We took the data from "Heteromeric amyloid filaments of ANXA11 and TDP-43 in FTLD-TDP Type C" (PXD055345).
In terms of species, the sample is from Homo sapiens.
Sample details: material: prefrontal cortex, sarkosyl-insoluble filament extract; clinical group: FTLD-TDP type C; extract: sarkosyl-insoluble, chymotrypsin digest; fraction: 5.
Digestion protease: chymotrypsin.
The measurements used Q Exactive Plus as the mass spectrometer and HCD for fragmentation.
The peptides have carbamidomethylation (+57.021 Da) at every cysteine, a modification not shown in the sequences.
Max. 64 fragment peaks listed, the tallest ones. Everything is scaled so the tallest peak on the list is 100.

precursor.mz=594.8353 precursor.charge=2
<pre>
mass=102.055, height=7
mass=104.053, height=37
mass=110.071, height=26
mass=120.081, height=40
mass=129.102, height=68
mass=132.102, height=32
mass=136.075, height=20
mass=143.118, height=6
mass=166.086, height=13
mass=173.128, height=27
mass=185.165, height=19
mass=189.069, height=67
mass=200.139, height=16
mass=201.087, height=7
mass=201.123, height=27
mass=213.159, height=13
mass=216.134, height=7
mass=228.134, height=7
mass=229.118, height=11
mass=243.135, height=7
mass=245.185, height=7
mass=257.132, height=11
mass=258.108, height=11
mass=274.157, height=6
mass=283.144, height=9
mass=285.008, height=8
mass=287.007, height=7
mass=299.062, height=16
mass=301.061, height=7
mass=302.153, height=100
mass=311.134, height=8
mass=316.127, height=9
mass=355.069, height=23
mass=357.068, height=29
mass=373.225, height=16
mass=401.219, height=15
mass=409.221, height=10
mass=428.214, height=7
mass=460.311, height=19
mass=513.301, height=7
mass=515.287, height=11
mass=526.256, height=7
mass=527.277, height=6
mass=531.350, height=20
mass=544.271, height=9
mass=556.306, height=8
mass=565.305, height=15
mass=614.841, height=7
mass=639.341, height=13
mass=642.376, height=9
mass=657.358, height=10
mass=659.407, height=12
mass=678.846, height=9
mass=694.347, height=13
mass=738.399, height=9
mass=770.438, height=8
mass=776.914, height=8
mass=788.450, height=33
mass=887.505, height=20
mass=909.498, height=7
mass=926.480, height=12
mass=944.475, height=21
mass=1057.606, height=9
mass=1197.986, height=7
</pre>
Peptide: MGLVEQAKSLL (confidence 99%)
PTMs: none
Monoisotopic mass: 1187.6584 Da
Error: -2.0 ppm
Fragment ions: b3 = 302.153; b2 = 189.069; M immonium = 104.053; y7 = 788.450; y1 = 132.102; int SL-28 = 173.128; int SL = 201.123; b9 = 944.475; y5 = 531.350; y8 = 887.505; int LV-28 = 185.165; y4 = 460.311; int AK = 200.139; a4 = 373.225; b4 = 401.219; int LV = 213.159; b9-18 = 926.480; y6 = 659.407; int EQ = 258.108; int VE = 229.118; y6-17 = 642.376; y10 = 1057.606; y7-18 = 770.438; E immonium = 102.055; int KS = 216.134; y2 = 245.185; int VEQA = 428.214; a3 = 274.157